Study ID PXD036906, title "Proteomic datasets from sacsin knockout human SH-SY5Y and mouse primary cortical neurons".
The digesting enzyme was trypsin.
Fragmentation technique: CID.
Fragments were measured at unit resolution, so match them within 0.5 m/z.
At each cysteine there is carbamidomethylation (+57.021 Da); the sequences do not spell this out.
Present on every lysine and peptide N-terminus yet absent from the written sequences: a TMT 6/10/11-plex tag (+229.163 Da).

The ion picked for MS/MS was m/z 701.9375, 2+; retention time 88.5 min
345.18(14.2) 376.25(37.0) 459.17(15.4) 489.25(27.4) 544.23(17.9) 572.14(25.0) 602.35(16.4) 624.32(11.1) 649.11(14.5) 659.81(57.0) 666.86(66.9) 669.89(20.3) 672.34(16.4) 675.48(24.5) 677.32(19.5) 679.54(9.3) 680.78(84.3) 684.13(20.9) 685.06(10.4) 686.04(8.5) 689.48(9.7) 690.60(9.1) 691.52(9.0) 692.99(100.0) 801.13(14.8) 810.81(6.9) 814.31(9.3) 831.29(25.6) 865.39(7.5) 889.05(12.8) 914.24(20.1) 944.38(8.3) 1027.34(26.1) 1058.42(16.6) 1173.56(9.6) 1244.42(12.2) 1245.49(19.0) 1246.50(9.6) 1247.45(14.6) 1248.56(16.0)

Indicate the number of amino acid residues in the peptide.
Residues: 8.

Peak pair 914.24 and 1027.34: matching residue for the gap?
The gap amounts to 113.10; the matching residue is leucine or isoleucine (L/I) at residue mass 113.08.

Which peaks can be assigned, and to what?
y1+ +K: 376.25
y2+ +L: 489.25
y3+ +L: 602.35
y5+ +QT: 831.29
y6+ +I: 944.38
y7+ +N: 1058.42
b1+ +D: 345.18
b2+ +N: 459.17
b3+ +I: 572.14
b5+ +QT: 801.13
b6+ +L: 914.24
b7+ +L: 1027.34
y5-NH3+: 814.31
a3+: 544.23
parent-H2O++: 692.99

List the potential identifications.
DNIQTLLK
Estimated confidence: 99%

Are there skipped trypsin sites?
No site was missed.

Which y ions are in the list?
y1, y2, y3, y5, y6 and y7.

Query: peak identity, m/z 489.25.
The ion observed at m/z 489.25 is y2+. It represents the last 2 residues (LK), charge 1+.

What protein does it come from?
Ankycorbin (Rai14, Q9EP71), residues 835 to 842.